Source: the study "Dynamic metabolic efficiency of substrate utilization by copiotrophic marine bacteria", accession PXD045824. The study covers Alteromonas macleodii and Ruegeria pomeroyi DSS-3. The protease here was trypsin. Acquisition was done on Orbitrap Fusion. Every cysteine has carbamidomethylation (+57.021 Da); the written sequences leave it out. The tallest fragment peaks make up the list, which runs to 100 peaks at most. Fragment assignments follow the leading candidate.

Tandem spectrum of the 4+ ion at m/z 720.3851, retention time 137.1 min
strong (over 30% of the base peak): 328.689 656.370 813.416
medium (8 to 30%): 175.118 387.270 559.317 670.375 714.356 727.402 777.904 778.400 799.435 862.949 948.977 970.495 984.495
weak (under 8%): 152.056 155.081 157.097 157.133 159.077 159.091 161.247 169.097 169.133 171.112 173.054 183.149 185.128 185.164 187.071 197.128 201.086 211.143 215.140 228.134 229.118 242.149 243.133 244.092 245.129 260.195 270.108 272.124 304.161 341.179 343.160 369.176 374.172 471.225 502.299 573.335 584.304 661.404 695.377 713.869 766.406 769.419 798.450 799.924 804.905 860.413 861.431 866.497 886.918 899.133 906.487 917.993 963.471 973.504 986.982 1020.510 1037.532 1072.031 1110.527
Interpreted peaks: internal-PG 155.081, internal-VG 157.097, a2 157.133, internal-DA-CO 159.077, internal-AP 169.097, internal-AV 171.112, internal-GD 173.054, y1 175.118, b2 185.128, internal-DA 187.071, internal-EL-CO 215.140, internal-AVG 228.134, internal-EL 243.133, internal-GDA 244.092, internal-PF 245.129, internal-PGD 270.108, internal-VGD 272.124, y6²⁺ 328.689, internal-AVGD 343.160, internal-PGDV 369.176, internal-PFE 374.172, y3 387.270, internal-PPFE 471.225, y4 502.299, y5 559.317, internal-PPFEL 584.304, y6 656.370, internal-PARLEQ 695.377, y7 727.402, y8 798.450, y18²⁺ 917.993, y10 970.495, y19-H2O²⁺ 973.504
Peptide candidates:
#1 IAPPFELFEPARLEQAVGDAAPGDVLR, probability 0.90
PTMs: none; Calculated mass: 2877.5025 Da; Precursor mass error: +3.1 ppm; Bonds covered: 10 of 26; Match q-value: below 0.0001; Source protein: TRAP transporter, 4TM/12TM fusion protein (SPO2186, Q5LRE4); Position in protein: 728-754; Protein's organism: Ruegeria pomeroyi; Neutral mass: 2877.511 Da